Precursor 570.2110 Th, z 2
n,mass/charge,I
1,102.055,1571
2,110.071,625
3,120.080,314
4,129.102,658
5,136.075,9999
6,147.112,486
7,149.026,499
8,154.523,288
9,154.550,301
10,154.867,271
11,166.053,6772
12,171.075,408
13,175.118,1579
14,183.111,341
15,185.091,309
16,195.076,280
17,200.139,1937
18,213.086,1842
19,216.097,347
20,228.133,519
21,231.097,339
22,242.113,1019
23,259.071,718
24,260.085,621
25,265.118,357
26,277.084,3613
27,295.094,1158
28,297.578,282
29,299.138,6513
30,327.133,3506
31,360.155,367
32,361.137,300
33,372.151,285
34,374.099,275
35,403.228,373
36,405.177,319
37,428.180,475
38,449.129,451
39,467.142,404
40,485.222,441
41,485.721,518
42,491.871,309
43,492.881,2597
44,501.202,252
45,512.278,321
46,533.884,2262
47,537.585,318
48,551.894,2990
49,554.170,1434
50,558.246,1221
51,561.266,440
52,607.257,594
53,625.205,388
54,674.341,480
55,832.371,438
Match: YYTSASGDEM[Oxidation] (confidence 99%)
Mods: oxidation on M10; Calculated mass: 1138.4125 Da; Backbone bonds with an ion: 7 of 9; Source protein: Heat shock protein HSP 90-alpha (HSP90AA1, P07900); Residues: 465-474; Organism: Homo sapiens; Measured neutral mass: 1138.407 Da; Stretches of unproven order: G7-D8
Assigned peaks: [(102.055, "imm E"), (136.075, "imm Y"), (166.053, "y1+"), (216.097, "int. ASG"), (231.097, "y2-CH4SO+"), (260.085, "int. SGD"), (265.118, "int. YT"), (277.084, "y2-H2O+"), (295.094, "y2+"), (299.138, "a2+"), (327.133, "b2+"), (428.180, "b3+"), (449.129, "y4-H2O+"), (467.142, "y4+"), (554.170, "y5+"), (625.205, "y6+")]

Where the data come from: The sample was prepared from Homo sapiens. Conditions of this sample: material: colorectal tissue, microdissected cells (FFPE); clinical group: cancer. Fragmentation by HCD.